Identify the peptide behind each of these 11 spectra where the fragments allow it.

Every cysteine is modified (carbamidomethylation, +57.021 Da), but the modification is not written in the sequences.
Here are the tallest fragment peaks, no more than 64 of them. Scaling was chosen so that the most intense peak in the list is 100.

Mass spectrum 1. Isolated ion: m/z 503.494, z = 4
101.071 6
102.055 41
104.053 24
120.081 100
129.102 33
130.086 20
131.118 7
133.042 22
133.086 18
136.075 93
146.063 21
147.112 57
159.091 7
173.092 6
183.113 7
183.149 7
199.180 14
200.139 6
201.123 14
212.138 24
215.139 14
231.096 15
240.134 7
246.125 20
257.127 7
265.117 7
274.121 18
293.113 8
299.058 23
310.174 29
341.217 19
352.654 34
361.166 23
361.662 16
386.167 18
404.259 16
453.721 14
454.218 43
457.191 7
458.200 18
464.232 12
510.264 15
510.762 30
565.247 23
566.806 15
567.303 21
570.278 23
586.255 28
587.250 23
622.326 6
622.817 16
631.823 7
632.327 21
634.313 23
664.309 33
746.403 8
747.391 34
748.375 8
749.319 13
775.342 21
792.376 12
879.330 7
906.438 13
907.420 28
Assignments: y1 (147.112); y3 (404.259); y5 (634.313); y6 (747.391); y7 (907.420); y7++ (454.218); y8++ (510.762); y9++ (567.303); y10++ (631.823); b4 (458.200); b5 (586.255); b6 (749.319); y1-H2O (129.102); y1-NH3 (130.086); y10-H2O++ (622.817); immonium Q (101.071); immonium E (102.055); immonium C(cam) (133.042); immonium Y (136.075)
Hits:
1. ADRDQYELLCLDN[Deamidated]TRK, 99%

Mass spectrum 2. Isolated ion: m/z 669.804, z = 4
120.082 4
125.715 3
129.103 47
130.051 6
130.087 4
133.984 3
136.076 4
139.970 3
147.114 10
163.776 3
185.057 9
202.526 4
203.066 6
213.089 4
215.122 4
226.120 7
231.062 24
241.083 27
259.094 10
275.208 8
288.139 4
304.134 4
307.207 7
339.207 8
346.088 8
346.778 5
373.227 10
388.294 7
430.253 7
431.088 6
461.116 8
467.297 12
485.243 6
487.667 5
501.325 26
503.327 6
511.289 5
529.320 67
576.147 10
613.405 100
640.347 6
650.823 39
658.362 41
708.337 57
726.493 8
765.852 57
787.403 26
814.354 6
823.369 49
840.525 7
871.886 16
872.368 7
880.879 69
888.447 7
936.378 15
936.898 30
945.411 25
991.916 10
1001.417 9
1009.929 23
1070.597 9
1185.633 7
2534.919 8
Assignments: y1 (147.114); y2 (275.208); y3 (388.294); y5 (613.405); y5++ (307.207); y6 (726.493); y7 (840.525); y9 (1070.597); y10 (1185.633); y11++ (650.823); y12++ (708.337); y13++ (765.852); y14++ (823.369); y15++ (880.879); y16++ (945.411); y17++ (1009.929); b3 (373.227); b4 (430.253); b5 (529.320); b6 (658.362); b7 (787.403); y1-H2O (129.103); y1-NH3 (130.087); y14-H2O++ (814.354); y15-H2O++ (871.886); y15-NH3++ (872.368); y16-H2O++ (936.378); y16-NH3++ (936.898); y17-NH3++ (1001.417); b6-H2O (640.347); a5 (501.325); int. DD-CO (203.066); int. PQ (226.120); int. DD (231.062); int. EE-H2O (241.083); int. EE (259.094); int. MGV (288.139); int. LPQ (339.207); int. DDD (346.088); int. DDDD (461.116); int. PQLK (467.297)
Hits:
1. KIMGVEEEDDDDDDDDNLPQLKK, 99%

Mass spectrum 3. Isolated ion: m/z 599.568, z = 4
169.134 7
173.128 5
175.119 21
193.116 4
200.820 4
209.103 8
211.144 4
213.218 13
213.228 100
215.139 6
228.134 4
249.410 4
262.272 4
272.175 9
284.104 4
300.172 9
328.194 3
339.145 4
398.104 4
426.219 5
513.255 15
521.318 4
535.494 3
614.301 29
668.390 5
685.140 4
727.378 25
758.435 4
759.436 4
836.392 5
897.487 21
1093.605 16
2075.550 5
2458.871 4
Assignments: y1 (175.119); y3 (426.219); y4 (513.255); y5 (614.301); y6 (727.378); y8 (897.487); y10 (1093.605); b2 (300.172); a2 (272.175); int. LT (215.139)
Hits:
1. IWNSSLQTNKEPVGILTSNHR with an M+1 precursor, 85%

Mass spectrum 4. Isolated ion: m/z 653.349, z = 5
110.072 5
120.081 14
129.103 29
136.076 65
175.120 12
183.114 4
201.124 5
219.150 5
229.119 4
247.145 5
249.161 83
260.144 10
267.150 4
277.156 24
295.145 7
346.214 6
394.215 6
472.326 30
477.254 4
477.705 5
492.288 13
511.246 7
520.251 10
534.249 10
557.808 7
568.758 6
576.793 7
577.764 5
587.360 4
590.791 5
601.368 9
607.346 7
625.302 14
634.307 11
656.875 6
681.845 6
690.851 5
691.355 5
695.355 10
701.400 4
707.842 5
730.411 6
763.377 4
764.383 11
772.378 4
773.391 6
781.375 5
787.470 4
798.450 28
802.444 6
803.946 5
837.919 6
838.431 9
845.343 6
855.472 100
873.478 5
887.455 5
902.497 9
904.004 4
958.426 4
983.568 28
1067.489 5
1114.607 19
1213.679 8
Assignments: y1 (175.120); y4 (472.326); y6 (701.400); y7 (798.450); y8 (855.472); y9 (983.568); y9++ (492.288); y10 (1114.607); y10++ (557.808); y11 (1213.679); y11++ (607.346); y12++ (656.875); y13++ (730.411); y14++ (803.946); y16++ (904.004); b2 (277.156); b15++ (772.378); b15-H2O++ (763.377); a2 (249.161); int. LS-H2O (183.114); int. LS (201.124); int. FV-CO (219.150); int. LN[Deamidated] (229.119); int. FV (247.145); int. MK (260.144); int. FF-CO (267.150); int. FF (295.145); int. FVV (346.214); int. FFV (394.215); int. FVVM (477.254); immonium H (110.072); immonium F (120.081); immonium Y (136.076)
Hits:
1. IYLN[Deamidated]GDGTGRGTHLSLFFVVMKGPNDALLR, 98%

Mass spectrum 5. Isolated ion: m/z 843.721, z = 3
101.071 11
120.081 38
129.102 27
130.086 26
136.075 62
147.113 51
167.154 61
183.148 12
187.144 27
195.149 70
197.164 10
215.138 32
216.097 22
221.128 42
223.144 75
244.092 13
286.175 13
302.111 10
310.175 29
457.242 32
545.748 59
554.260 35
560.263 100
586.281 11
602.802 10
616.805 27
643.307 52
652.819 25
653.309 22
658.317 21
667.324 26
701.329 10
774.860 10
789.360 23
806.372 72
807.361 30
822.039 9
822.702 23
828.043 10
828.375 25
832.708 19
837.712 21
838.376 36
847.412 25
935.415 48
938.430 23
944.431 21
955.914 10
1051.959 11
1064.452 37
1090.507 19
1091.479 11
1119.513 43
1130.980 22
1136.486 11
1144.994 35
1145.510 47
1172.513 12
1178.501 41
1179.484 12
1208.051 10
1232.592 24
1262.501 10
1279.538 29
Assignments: y1 (147.113); y2 (310.175); y3 (457.242); y4 (586.281); y5 (643.307); y6 (806.372); y7 (935.415); y8 (1064.452); y9 (1178.501); y10 (1279.538); y1-H2O (129.102); y1-NH3 (130.086); y10-NH3 (1262.501); b9-H2O (1119.513); b9-H2O++ (560.263); b10-H2O (1232.592); b10-H2O++ (616.805); b11-H2O++ (667.324); precursor-H2O+++ (837.712); int. IT-CO (187.144); int. IT (215.138); int. TN (216.097); int. NE (244.092); immonium F (120.081); immonium Y (136.075)
Hits:
1. [Acetyl]-PIWTRNPDDITNEEYGEFYK, 99%

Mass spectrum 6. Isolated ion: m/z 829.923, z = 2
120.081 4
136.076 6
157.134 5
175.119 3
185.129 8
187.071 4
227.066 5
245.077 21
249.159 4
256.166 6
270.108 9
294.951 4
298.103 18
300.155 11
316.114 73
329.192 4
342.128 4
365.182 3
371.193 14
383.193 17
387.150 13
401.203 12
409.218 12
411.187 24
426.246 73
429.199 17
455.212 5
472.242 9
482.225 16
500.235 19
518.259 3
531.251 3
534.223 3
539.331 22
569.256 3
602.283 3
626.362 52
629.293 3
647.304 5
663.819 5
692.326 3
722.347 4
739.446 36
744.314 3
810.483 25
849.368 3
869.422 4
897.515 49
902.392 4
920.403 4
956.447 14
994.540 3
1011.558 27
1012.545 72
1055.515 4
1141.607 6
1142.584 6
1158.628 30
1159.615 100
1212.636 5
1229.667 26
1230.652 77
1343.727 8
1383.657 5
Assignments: y1 (175.119); y3 (329.192); y4 (426.246); y5 (539.331); y6 (626.362); y7 (739.446); y8 (810.483); y9 (897.515); y10 (1012.545); y11 (1159.615); y12 (1230.652); y13 (1343.727); b2 (245.077); b3 (316.114); b4 (429.199); b5 (500.235); b6 (647.304); b8 (849.368); b9 (920.403); y4-NH3 (409.218); y10-H2O (994.540); y11-H2O (1141.607); y11-NH3 (1142.584); y12-H2O (1212.636); b2-H2O (227.066); b3-H2O (298.103); b4-H2O (411.187); b5-H2O (482.225); b6-H2O (629.293); b7-H2O (744.314); b9-H2O (902.392); a4 (401.203); a5 (472.242); int. AL-CO (157.134); int. AL (185.129); int. DA (187.071); int. ALA (256.166); int. DAL (300.155); int. DALA (371.193); immonium F (120.081)
Hits:
1. EDALAFN[Deamidated]SAISLPGPR, 99%

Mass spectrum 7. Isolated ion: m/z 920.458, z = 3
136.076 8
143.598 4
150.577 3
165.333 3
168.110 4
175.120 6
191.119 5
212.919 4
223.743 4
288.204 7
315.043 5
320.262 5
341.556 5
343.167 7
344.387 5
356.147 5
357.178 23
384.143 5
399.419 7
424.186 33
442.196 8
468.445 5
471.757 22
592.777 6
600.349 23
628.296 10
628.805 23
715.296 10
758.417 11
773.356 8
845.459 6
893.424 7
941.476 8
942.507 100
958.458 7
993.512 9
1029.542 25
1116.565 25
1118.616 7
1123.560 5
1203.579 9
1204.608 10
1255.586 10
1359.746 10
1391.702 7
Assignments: y1 (175.120); y2 (288.204); y5 (600.349); y7 (758.417); y8 (845.459); y9 (942.507); y9++ (471.757); y10 (1029.542); y11 (1116.565); y14 (1391.702); b3 (357.178); b11 (1255.586)
Hits:
1. LDQLDQDIENALSTSSSPSGTPTNLR, 90%

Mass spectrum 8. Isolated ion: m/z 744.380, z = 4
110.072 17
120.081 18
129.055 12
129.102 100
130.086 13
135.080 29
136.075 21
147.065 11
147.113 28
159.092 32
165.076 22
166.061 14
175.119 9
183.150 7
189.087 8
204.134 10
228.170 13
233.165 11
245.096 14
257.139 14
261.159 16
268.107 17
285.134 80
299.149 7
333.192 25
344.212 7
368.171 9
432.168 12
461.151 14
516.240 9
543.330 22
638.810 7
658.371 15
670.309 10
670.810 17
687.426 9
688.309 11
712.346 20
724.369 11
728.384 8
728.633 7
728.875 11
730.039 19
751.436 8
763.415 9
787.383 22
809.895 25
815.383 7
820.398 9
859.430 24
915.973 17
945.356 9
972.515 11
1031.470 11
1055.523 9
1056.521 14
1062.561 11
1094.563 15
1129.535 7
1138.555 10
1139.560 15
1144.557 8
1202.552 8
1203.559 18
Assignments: y1 (147.113); y2 (204.134); y6++ (344.212); y12++ (724.369); y14++ (809.895); y15++ (859.430); y16++ (915.973); y17++ (972.515); y19++ (1094.563); y19+++ (730.039); b2 (228.170); b6 (688.309); b7 (787.383); b9 (1031.470); b9++ (516.240); b10 (1144.557); y1-H2O (129.102); y1-NH3 (130.086); y19-CH4SO++ (1062.561); b6-H2O (670.309); int. DTED (461.151)
Hits:
1. VKDTEDVPM[Oxidation]ILVGNKCDLEDERVVGK, 90%

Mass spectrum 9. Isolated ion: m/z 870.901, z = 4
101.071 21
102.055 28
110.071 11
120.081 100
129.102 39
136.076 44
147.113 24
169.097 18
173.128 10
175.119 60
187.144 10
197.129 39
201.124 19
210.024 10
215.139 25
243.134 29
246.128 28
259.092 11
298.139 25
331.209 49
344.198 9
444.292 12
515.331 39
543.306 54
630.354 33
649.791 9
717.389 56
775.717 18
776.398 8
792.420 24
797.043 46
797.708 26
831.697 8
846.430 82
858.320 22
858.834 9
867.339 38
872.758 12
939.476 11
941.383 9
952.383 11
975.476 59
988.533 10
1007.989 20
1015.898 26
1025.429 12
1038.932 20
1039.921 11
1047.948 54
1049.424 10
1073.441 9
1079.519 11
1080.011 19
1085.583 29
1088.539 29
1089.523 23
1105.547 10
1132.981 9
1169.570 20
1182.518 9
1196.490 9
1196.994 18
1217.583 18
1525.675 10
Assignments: y1 (175.119); y3 (331.209); y4 (444.292); y5 (515.331); y6 (630.354); y7 (717.389); y8 (846.430); y9 (975.476); y10 (1088.539); y11 (1217.583); b2 (215.139); b18++ (1047.948); b21++ (1196.490); b2-H2O (197.129); b3-H2O (344.198); b18-H2O++ (1038.932); a2 (187.144); int. PA (169.097); int. LS-CO (173.128); int. LS (201.124); int. EL (243.134); int. EE (259.092); int. PAE (298.139); immonium E (102.055); immonium H (110.071); immonium F (120.081); b21++ isotope (1196.994)
Hits:
1. ITFPGCFTNTCCSHPLSNPAELEESDALGVR with an M+1 precursor, 90%

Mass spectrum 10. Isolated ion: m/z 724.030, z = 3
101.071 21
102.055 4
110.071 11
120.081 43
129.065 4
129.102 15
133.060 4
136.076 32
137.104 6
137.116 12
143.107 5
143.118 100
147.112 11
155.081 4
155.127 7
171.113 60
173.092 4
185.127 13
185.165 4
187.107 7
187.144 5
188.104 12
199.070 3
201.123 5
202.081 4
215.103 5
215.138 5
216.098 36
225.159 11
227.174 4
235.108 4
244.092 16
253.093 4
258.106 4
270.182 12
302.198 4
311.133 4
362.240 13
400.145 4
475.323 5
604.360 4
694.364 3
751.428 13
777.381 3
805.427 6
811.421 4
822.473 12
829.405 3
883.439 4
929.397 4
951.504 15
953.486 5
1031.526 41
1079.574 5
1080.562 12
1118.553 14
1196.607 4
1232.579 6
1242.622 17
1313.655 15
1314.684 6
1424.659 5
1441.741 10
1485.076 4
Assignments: y1 (147.112); y3 (362.240); y4 (475.323); y5 (604.360); y6 (751.428); y7 (822.473); y8 (951.504); y9 (1079.574); y10 (1242.622); y11 (1313.655); y12 (1441.741); b2 (171.113); b3 (270.182); y1-H2O (129.102); a2 (143.118); int. VD-CO (187.107); int. QS-CO (188.104); int. IS (201.123); int. VD (215.103); int. QS (216.098); int. AY (235.108); int. DQ (244.092); int. QE (258.106); immonium Q (101.071); immonium E (102.055); immonium F (120.081); immonium Y (136.076)
Hits:
1. GIVDQSQQAYQEAFEISKK with an M+1 precursor, 70%
2. GIVDQSQ[Deamidated]QAYQEAFEISKK, 10%
The 1 Da shift has two readings: isotope or deamidation.

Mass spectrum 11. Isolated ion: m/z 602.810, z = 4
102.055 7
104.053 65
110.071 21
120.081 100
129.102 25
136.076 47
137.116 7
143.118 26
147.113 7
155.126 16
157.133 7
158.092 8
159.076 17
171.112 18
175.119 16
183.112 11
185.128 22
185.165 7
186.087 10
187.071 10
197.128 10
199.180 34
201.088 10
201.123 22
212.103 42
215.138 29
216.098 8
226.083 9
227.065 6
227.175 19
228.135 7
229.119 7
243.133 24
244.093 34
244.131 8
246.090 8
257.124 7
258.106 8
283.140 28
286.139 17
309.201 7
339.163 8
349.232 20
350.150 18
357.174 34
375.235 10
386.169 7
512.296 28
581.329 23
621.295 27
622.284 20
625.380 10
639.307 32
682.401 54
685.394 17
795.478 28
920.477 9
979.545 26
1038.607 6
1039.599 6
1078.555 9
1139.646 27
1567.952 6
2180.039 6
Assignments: y1 (175.119); y3 (375.235); y4 (512.296); y5 (625.380); y6 (682.401); y6+++ (228.135); y7 (795.478); y9 (1038.607); y10 (1139.646); b2 (244.093); b3 (357.174); b6 (639.307); y1-NH3 (158.092); b2-H2O (226.083); b2-NH3 (227.065); b3-H2O (339.163); b6-H2O (621.295); b6-NH3 (622.284); a2 (216.098); int. N[Deamidated]AA (258.106); int. PNA (283.140); immonium E (102.055); immonium M (104.053); immonium H (110.071)
Hits:
1. QDLPNAMN[Deamidated]AAEITDKLGLHSLR, 90%
2. QDLPNAMNAAEITDKLGLHSLR with an M+1 precursor, 5%
The 1 Da shift has two readings: isotope or deamidation.

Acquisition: Organism(s): Homo sapiens. The proteins were cleaved with trypsin. Fragment ions were generated by HCD.